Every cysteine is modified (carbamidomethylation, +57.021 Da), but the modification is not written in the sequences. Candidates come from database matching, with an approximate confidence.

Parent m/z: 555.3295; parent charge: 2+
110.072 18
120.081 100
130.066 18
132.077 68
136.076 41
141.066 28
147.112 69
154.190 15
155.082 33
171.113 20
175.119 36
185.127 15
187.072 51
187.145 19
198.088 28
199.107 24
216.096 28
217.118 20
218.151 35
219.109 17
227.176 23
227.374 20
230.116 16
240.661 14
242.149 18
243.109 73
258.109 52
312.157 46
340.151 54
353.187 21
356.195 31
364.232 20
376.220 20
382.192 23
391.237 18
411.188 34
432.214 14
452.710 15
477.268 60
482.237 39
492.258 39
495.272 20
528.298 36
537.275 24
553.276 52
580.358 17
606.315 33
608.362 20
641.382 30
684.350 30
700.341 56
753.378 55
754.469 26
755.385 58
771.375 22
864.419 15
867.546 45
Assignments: [(110.07, "immonium H"), (147.11, "y1"), (243.11, "b2"), (356.20, "b3"), (391.24, "y3"), (528.30, "y4"), (641.38, "y5"), (754.47, "y6"), (867.55, "y7")]
Ranking: {"NQLIIHMLK": "99%"}
Formula: C50H88N14O12S
Monoisotopic mass: 1108.6427 Da
Mass error: +1.6 ppm
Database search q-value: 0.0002
Protein match: Palmitoyltransferase ZDHHC13 (ZDHHC13, Q8IUH4)
Protein positions: 262-270
Taxon: Homo sapiens
Order not shown by the fragments: N1-Q2, M7-L8

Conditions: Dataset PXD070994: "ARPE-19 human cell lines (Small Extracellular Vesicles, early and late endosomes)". Derived from Homo sapiens. For digestion, trypsin was used. Data were collected on Q Exactive HF.